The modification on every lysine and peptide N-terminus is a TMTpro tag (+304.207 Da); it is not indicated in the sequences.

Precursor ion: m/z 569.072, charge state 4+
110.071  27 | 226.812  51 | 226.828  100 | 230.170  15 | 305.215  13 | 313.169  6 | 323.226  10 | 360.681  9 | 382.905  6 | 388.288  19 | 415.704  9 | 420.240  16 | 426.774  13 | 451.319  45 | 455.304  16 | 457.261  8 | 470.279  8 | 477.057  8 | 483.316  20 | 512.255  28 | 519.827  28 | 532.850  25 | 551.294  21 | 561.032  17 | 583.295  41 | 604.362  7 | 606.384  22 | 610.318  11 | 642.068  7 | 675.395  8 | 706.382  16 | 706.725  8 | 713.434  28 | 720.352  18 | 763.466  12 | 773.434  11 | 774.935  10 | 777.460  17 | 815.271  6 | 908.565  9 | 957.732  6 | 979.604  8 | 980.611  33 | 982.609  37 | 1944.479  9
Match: DKLVFVDQHAAHER
Estimated confidence: 75%
Runners-up: DKIVFVDQHAAHER, probability 25%
Measured neutral mass: 2272.259 Da
Peak labels, assuming the first:
imm H	110.07
tag ion	305.22
y6²⁺	360.68
y7-H2O²⁺	415.70
b1	420.24
b2²⁺	426.77
b3²⁺	483.32
y4	512.26
b4²⁺	532.85
y5	583.30
b5²⁺	606.38
b7²⁺	713.43
y6	720.35
b8²⁺	777.46

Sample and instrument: The sample was taken from Bdellovibrio bacteriovorus HD100. Protease used: trypsin. The mass spectrometer used for acquisition was Orbitrap Fusion Lumos.